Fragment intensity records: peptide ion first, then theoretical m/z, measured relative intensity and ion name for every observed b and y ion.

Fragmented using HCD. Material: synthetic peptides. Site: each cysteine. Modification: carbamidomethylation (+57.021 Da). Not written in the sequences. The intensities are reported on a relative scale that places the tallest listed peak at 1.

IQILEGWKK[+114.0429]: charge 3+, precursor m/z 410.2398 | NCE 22
m/z 242.1499 intensité 1.000 "b2"; m/z 261.1557 intensité 0.110 "y1"; m/z 288.1686 intensité 0.100 "y3++"; m/z 316.6794 intensité 0.080 "y4++"; m/z 355.2340 intensité 0.250 "b3"
m/z 381.2007 intensité 0.050 "y5++"; m/z 389.2507 intensité 0.120 "y2"; m/z 437.7427 intensité 0.230 "y6++"; m/z 468.3181 intensité 0.080 "b4"; m/z 494.2847 intensité 0.270 "y7++"
m/z 575.3300 intensité 0.300 "y3"; m/z 632.3514 intensité 0.470 "y4"; m/z 761.3940 intensité 0.810 "y5"; m/z 874.4781 intensité 0.350 "y6"

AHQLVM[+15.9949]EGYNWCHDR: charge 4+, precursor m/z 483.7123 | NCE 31
m/z 175.1190 intensité 0.950 "y1"; m/z 209.1033 intensité 0.650 "b2"; m/z 214.1060 intensité 0.090 "y3++"; m/z 290.1459 intensité 0.330 "y2"; m/z 337.1619 intensité 0.860 "b3"
m/z 348.6785 intensité 0.080 "b6++"; m/z 387.1610 intensité 0.100 "y5++"; m/z 427.2048 intensité 0.540 "y3"; m/z 444.1825 intensité 0.210 "y6++"; m/z 450.2459 intensité 1.000 "b4"
m/z 525.7142 intensité 0.180 "y7++"; m/z 549.3143 intensité 0.610 "b5"; m/z 554.2249 intensité 0.490 "y8++"; m/z 587.2355 intensité 0.840 "y4"; m/z 618.7462 intensité 0.200 "y9++"
m/z 692.2639 intensité 0.250 "y10++"; m/z 773.3148 intensité 0.470 "y5"; m/z 887.3577 intensité 0.310 "y6"; m/z 1107.4425 intensité 0.110 "y8"

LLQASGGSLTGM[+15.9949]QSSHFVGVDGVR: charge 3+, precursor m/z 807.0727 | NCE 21
m/z 227.1754 intensité 0.333 "b2"; m/z 331.2088 intensité 0.111 "y3"; m/z 355.2340 intensité 0.611 "b3"; m/z 426.2711 intensité 0.333 "b4"; m/z 513.3031 intensité 0.278 "b5"
m/z 570.3246 intensité 0.111 "b6"; m/z 602.3256 intensité 0.111 "y6"; m/z 714.3781 intensité 0.056 "b8"; m/z 746.3541 intensité 0.333 "y14++"; m/z 796.8779 intensité 0.444 "y15++"
m/z 853.4200 intensité 0.222 "y16++"; m/z 896.9360 intensité 0.167 "y17++"; m/z 925.4467 intensité 0.389 "y18++"; m/z 928.5098 intensité 0.056 "b10"; m/z 953.9575 intensité 0.889 "y19++"
m/z 997.4734 intensité 1.000 "y20++"; m/z 1032.9919 intensité 0.945 "y21++"; m/z 1097.0212 intensité 0.333 "y22++"

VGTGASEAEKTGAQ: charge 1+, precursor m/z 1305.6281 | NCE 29
m/z 376.1827 intensité 0.070 "y4"; m/z 504.2776 intensité 0.590 "y5"; m/z 602.2780 intensité 0.080 "b7"; m/z 633.3203 intensité 0.300 "y6"; m/z 673.3151 intensité 0.170 "b8"
m/z 704.3574 intensité 0.400 "y7"; m/z 802.3577 intensité 0.300 "b9"; m/z 833.4000 intensité 0.090 "y8"; m/z 920.4319 intensité 0.130 "y9"; m/z 930.4527 intensité 0.510 "b10"
m/z 1031.5004 intensité 0.990 "b11"; m/z 1048.4906 intensité 0.070 "y11"; m/z 1088.5219 intensité 0.280 "b12"; m/z 1149.5382 intensité 0.130 "y12"; m/z 1159.5590 intensité 1.000 "b13"

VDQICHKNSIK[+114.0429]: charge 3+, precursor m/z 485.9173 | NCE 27
m/z 215.1026 intensité 0.420 "b2"; m/z 261.1557 intensité 0.330 "y1"; m/z 343.1612 intensité 0.220 "b3"; m/z 374.2398 intensité 0.040 "y2"; m/z 420.7379 intensité 0.030 "y6++"
m/z 441.2185 intensité 0.010 "b7++"; m/z 456.2453 intensité 0.050 "b4"; m/z 498.2400 intensité 0.050 "b8++"; m/z 500.7533 intensité 0.140 "y7++"; m/z 541.7560 intensité 0.100 "b9++"
m/z 557.2953 intensité 0.160 "y8++"; m/z 598.2980 intensité 0.200 "b10++"; m/z 616.2759 intensité 0.020 "b5"; m/z 621.3246 intensité 0.260 "y9++"; m/z 678.8381 intensité 1.000 "y10++"
m/z 703.4097 intensité 0.040 "y5"; m/z 753.3348 intensité 0.030 "b6"; m/z 840.4686 intensité 0.050 "y6"; m/z 881.4298 intensité 0.030 "b7"; m/z 1000.4993 intensité 0.050 "y7"
m/z 1082.5048 intensité 0.020 "b9"; m/z 1113.5834 intensité 0.020 "y8"; m/z 1195.5889 intensité 0.010 "b10"

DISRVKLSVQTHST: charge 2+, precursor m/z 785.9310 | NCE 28
m/z 229.1183 intensité 0.050 "b2"; m/z 344.1565 intensité 0.250 "y3"; m/z 445.2041 intensité 0.150 "y4"; m/z 573.2627 intensité 0.100 "y5"; m/z 682.8859 intensité 1.000 "b12++"
m/z 699.4148 intensité 0.100 "b6"; m/z 726.4019 intensité 0.850 "b13++"; m/z 728.4175 intensité 0.250 "y13++"; m/z 759.3632 intensité 0.100 "y7"; m/z 812.4988 intensité 0.100 "b7"
m/z 872.4472 intensité 0.050 "y8"; m/z 998.5993 intensité 0.150 "b9"; m/z 1126.6578 intensité 0.150 "b10"; m/z 1227.7056 intensité 0.150 "b11"

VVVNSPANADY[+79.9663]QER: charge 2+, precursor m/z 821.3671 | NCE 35
m/z 175.1190 intensité 0.150 "y1"; m/z 199.1441 intensité 0.760 "b2"; m/z 298.2125 intensité 0.100 "b3"; m/z 304.1616 intensité 0.050 "y2"; m/z 432.2201 intensité 0.060 "y3"
m/z 499.2875 intensité 0.030 "b5"; m/z 572.2270 intensité 0.280 "y9++"; m/z 615.7430 intensité 0.060 "y10++"; m/z 675.2498 intensité 0.320 "y4"; m/z 790.2767 intensité 0.200 "y5"
m/z 861.3138 intensité 0.280 "y6"; m/z 975.3568 intensité 0.440 "y7"; m/z 1046.3939 intensité 0.270 "y8"; m/z 1143.4467 intensité 1.000 "y9"; m/z 1230.4786 intensité 0.220 "y10"
m/z 1344.5216 intensité 0.180 "y11"; m/z 1443.5900 intensité 0.090 "y12"

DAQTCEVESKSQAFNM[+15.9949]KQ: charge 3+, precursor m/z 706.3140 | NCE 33
m/z 147.0764 intensité 0.558 "y1"; m/z 187.0713 intensité 1.000 "b2"; m/z 275.1714 intensité 0.443 "y2"; m/z 315.1299 intensité 0.361 "b3"; m/z 416.1776 intensité 0.180 "b4"
m/z 422.2068 intensité 0.148 "y3"; m/z 536.2497 intensité 0.246 "y4"; m/z 549.2740 intensité 0.049 "y9++"; m/z 592.7900 intensité 0.148 "y10++"; m/z 618.2640 intensité 0.016 "b11++"
m/z 657.3113 intensité 0.164 "y11++"; m/z 683.3181 intensité 0.197 "y5"; m/z 706.8456 intensité 0.246 "y12++"; m/z 754.3552 intensité 0.197 "y6"; m/z 771.3669 intensité 0.148 "y13++"
m/z 851.3822 intensité 0.164 "y14++"; m/z 882.4138 intensité 0.049 "y7"; m/z 901.9060 intensité 0.229 "y15++"; m/z 969.4459 intensité 0.148 "y8"; m/z 1097.5408 intensité 0.033 "y9"
m/z 1184.5729 intensité 0.082 "y10"; m/z 1313.6155 intensité 0.049 "y11"

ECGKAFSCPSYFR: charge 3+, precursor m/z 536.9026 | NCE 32
m/z 175.1190 intensité 0.080 "y1"; m/z 290.0805 intensité 0.030 "b2"; m/z 322.1874 intensité 0.050 "y2"; m/z 335.1714 intensité 0.300 "y5++"; m/z 415.1867 intensité 0.030 "y6++"
m/z 485.2507 intensité 0.150 "y3"; m/z 546.2341 intensité 0.010 "b5"; m/z 572.2827 intensité 0.260 "y4"; m/z 660.3137 intensité 0.050 "y11++"; m/z 669.3355 intensité 1.000 "y5"
m/z 693.3025 intensité 0.020 "b6"; m/z 740.3290 intensité 0.020 "y12++"; m/z 780.3345 intensité 0.020 "b7"; m/z 829.3661 intensité 0.060 "y6"; m/z 916.3982 intensité 0.060 "y7"
m/z 1063.4666 intensité 0.030 "y8"; m/z 1134.5037 intensité 0.040 "y9"

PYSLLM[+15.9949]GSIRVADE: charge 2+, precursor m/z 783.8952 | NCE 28
m/z 148.0604 intensité 0.130 "y1"; m/z 261.1234 intensité 0.910 "b2"; m/z 263.0874 intensité 0.190 "y2"; m/z 334.1245 intensité 0.060 "y3"; m/z 348.1554 intensité 0.990 "b3"
m/z 433.1929 intensité 0.040 "y4"; m/z 461.2395 intensité 0.620 "b4"; m/z 497.2371 intensité 0.020 "y9++"; m/z 553.7792 intensité 0.090 "y10++"; m/z 567.8024 intensité 0.280 "b10++"
m/z 574.3235 intensité 0.360 "b5"; m/z 589.2940 intensité 0.370 "y5"; m/z 610.3212 intensité 0.020 "y11++"; m/z 617.3367 intensité 0.290 "b11++"; m/z 652.8552 intensité 0.400 "b12++"
m/z 653.8372 intensité 0.060 "y12++"; m/z 702.3781 intensité 0.160 "y6"; m/z 710.3687 intensité 0.600 "b13++"; m/z 721.3589 intensité 0.170 "b6"; m/z 735.3689 intensité 0.100 "y13++"
m/z 778.3804 intensité 0.040 "b7"; m/z 789.4101 intensité 0.170 "y7"; m/z 846.4316 intensité 0.980 "y8"; m/z 865.4124 intensité 0.030 "b8"; m/z 978.4965 intensité 0.040 "b9"
m/z 993.4670 intensité 1.000 "y9"; m/z 1106.5510 intensité 0.640 "y10"; m/z 1134.5975 intensité 0.080 "b10"; m/z 1219.6351 intensité 0.280 "y11"; m/z 1233.6660 intensité 0.040 "b11"
m/z 1304.7031 intensité 0.040 "b12"; m/z 1306.6671 intensité 0.700 "y12"; m/z 1469.7305 intensité 0.140 "y13"